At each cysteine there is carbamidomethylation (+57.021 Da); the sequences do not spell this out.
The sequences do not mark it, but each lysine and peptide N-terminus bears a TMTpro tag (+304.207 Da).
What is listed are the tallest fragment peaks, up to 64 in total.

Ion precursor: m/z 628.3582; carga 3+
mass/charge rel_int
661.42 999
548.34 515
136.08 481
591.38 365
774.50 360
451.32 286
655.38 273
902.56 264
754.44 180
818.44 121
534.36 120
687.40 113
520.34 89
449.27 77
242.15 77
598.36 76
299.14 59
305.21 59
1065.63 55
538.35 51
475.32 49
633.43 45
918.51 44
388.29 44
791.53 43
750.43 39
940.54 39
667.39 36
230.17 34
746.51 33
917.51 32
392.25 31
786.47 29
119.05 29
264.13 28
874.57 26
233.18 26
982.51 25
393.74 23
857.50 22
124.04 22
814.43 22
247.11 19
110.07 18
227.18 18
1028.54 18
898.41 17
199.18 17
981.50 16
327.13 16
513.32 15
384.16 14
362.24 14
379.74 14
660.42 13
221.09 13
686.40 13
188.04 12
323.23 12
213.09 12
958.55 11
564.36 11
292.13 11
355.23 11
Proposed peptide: SGVLLQYYGM[Oxidation]K
Estimated probability: 99%
Lower-ranked matches: -
Modified residues: oxidation on M10
Chemical formula: C74[13C]14H141N15[15N]4O23S
Precursor error: +0.4 ppm
Intensity explained: 84%
Backbone bonds with an ion: 10 of 10
From protein: Citrate synthase (CS, A0A9F2Q3X3)
Protein positions: 408-418
Organism: Python bivittatus
Precursor neutral mass: 1882.053 Da
Peptide ends: one end was not made by the enzyme
Residues whose order the peaks leave open: none
Identified fragments:
* 136.08 = imm(Y)
* 199.18 = LL-CO internal
* 221.09 = YG internal
* 227.18 = LL internal
* 242.15 = LQ internal
* 264.13 = QY-CO internal
* 292.13 = QY internal
* 299.14 = YY-CO internal
* 305.21 = whole tag
* 327.13 = YY internal
* 355.23 = LLQ internal
* 384.16 = YYG internal
* 392.25 = b1
* 449.27 = b2
* 451.32 = y1
* 520.34 = a3
* 534.36 = y2-CH4SO
* 548.34 = b3
* 591.38 = y3-CH4SO
* 598.36 = y2
* 633.43 = a4
* 655.38 = y3
* 661.42 = b4
* 746.51 = a5
* 754.44 = y4-CH4SO
* 774.50 = b5
* 818.44 = y4
* 874.57 = a6
* 902.56 = b6
* 917.51 = y5-CH4SO
* 981.50 = y5
* 1065.63 = b7

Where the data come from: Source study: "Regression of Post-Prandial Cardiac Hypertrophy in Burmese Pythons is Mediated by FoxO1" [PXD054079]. Source species: Python bivittatus. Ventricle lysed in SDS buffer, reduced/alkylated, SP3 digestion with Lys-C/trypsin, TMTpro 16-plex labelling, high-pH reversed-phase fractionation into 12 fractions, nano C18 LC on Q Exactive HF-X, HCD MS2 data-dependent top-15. Sample details: material: heart ventricle tissue; mixed: pooled feeding timepoints (TMT multiplex). Protease for the digest: trypsin. Instrument: Q Exactive HF-X. Fragment m/z values are singly charged equivalents where a charge could be assigned, and as recorded otherwise.